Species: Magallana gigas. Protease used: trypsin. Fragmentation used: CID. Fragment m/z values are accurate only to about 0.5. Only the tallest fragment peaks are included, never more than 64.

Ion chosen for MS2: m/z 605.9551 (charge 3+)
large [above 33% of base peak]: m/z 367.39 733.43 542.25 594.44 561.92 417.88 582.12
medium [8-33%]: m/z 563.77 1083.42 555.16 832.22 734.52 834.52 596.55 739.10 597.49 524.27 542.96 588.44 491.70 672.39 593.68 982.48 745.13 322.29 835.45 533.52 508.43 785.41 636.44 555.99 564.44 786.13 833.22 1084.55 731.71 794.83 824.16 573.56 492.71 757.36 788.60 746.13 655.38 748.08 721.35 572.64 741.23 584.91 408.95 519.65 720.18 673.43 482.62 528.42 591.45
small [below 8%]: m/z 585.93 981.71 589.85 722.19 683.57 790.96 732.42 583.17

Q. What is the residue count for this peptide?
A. A total of 15 residues.

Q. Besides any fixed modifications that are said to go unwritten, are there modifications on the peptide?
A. The answer is no.

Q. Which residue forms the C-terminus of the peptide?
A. It is arginine (R).

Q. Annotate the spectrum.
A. 322.29 = y2 +FR; 508.43 = y4 +GE; 636.44 = y5 +Q; 733.43 = y6 +P; 367.39 = y6^2; 834.52 = y7 +T; 417.88 = y7^2; 981.71 = y8 +F; 672.39 = b6; 982.48 = b8 +YF; 1083.42 = b9 +T; 542.25 = b9^2; 683.57 = b12^2 +PQG; 748.08 = b13^2 +E; 491.70 = b8^2 or y8^2; 673.43 = b6 iso1; 734.52 = y6 iso1; 1084.55 = b9 iso1

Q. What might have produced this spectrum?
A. DIKEADYFTPQGEFR - near certain, 99%

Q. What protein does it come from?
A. dolichyl-diphosphooligosaccharide--protein glycotransferase (CGI_10012206, K1PH13), residues 639 to 653 (other genes whose proteins hold it: 3).

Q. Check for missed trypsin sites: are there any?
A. The sequence shows 1: after K3.

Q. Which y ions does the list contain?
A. y2, y4, y5, y6, y7 and y8.